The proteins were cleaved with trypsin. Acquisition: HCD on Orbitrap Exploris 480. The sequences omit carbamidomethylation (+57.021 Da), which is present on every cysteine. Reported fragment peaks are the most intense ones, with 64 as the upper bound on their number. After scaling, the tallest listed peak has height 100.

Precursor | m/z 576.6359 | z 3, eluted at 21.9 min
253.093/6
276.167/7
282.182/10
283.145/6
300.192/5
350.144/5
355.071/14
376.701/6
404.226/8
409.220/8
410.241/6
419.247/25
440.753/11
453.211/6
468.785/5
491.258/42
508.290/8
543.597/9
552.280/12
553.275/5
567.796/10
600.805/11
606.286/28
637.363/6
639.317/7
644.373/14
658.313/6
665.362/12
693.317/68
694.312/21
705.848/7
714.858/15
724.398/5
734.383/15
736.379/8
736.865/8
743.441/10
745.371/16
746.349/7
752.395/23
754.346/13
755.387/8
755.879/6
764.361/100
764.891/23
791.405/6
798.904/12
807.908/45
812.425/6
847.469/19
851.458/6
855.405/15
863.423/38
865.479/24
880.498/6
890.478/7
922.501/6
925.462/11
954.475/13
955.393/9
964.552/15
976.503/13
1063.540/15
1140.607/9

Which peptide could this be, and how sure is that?
- LSVLDHSIVASDSQTR (confidence 0.99)

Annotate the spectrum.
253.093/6 [DH internal]
276.167/7 [y2]
282.182/10 [b3-H2O]
283.145/6 [unknown]
300.192/5 [b3]
350.144/5 [unknown]
355.071/14 [unknown]
376.701/6 [b7^2]
404.226/8 [y3]
409.220/8 [unknown]
410.241/6 [unknown]
419.247/25 [unknown]
440.753/11 [unknown]
453.211/6 [LDHS internal]
468.785/5 [unknown]
491.258/42 [y4]
508.290/8 [unknown]
543.597/9 [unknown]
552.280/12 [unknown]
553.275/5 [unknown]
567.796/10 [unknown]
600.805/11 [y11^2]
606.286/28 [y5]
637.363/6 [unknown]
639.317/7 [unknown]
644.373/14 [unknown]
658.313/6 [y12^2]
665.362/12 [b6]
693.317/68 [y6]
694.312/21 [unknown]
705.848/7 [y13-H2O^2]
714.858/15 [y13^2]
724.398/5 [a7]
734.383/15 [b7-H2O]
736.379/8 [unknown]
736.865/8 [unknown]
743.441/10 [unknown]
745.371/16 [unknown]
746.349/7 [y7-H2O]
752.395/23 [b7]
754.346/13 [unknown]
755.387/8 [y14-H2O^2]
755.879/6 [y14-NH3^2]
764.361/100 [y7]
764.891/23 [unknown]
791.405/6 [unknown]
798.904/12 [y15-H2O^2]
807.908/45 [y15^2]
812.425/6 [unknown]
847.469/19 [b8-H2O]
851.458/6 [unknown]
855.405/15 [unknown]
863.423/38 [y8]
865.479/24 [b8]
880.498/6 [unknown]
890.478/7 [unknown]
922.501/6 [unknown]
925.462/11 [unknown]
954.475/13 [unknown]
955.393/9 [unknown]
964.552/15 [b9]
976.503/13 [y9]
1063.540/15 [y10]
1140.607/9 [unknown]

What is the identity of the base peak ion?
It is y7 at m/z 764.361: the last 7 residues (ASDSQTR), charge 1+.

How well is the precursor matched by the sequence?
A theoretical m/z of 576.6356 puts the error at +0.5 ppm.

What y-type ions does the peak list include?
y2, y3, y4, y5, y6, y7, y8, y9, y10, y11, y12, y13 and y15.

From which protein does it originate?
Luciferase-like monooxygenase (MXAN_3632, Q1D6A4), residues 3 to 18.